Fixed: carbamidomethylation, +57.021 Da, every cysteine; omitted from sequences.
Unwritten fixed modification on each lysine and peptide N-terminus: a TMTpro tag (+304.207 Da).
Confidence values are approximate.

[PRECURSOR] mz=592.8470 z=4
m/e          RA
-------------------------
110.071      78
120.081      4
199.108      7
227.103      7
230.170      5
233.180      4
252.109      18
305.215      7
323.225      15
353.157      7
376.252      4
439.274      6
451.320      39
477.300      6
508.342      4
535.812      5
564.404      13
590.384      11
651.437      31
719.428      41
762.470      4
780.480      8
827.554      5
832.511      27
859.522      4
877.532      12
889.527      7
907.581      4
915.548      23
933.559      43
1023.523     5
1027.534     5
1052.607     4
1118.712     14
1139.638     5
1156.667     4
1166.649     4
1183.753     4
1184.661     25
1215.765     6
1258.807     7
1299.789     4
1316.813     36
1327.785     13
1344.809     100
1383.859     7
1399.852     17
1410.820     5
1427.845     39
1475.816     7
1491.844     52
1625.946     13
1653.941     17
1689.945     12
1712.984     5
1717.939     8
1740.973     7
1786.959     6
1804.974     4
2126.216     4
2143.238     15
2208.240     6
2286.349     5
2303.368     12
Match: RLPRPPPPEM[Oxidation]PESLK - 95%
Elemental formula: C94[13C]14H180N24[15N]4O28S
Precursor mass error: -0.2 ppm
Share of listed intensity explained: 48%
Bonds covered: 9 of 14
Neutral mass: 2367.359 Da
Order taken from the database: R1-R4
Annotation:
ion	m/z
cleaved tag	305.215
y5 2+	439.274
y1	451.320
y2	564.404
y3	651.437
y4-H2O	762.470
y4	780.480
b4	827.554
y5-H2O	859.522
y5	877.532
b5-NH3	907.581
b7	1118.712
b8	1215.765
a9	1316.813
b9-NH3	1327.785
b9	1344.809
b10-CH4SO	1427.845
b10	1491.844
b12-CH4SO	1653.941
a12	1689.945
b12	1717.939
b13-CH4SO	1740.973
b13-H2O	1786.959
b13	1804.974

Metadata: Taxonomy: Rattus norvegicus. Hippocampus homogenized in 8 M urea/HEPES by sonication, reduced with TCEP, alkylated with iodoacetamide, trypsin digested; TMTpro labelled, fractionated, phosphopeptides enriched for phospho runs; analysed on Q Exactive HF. The sample: material: hippocampus; time: aged (70 weeks old at start); tmt mix: ethanol gavage and water gavage rats; fraction: 6. The proteins underwent trypsin digestion. Mass spectrometer used: Q Exactive HF.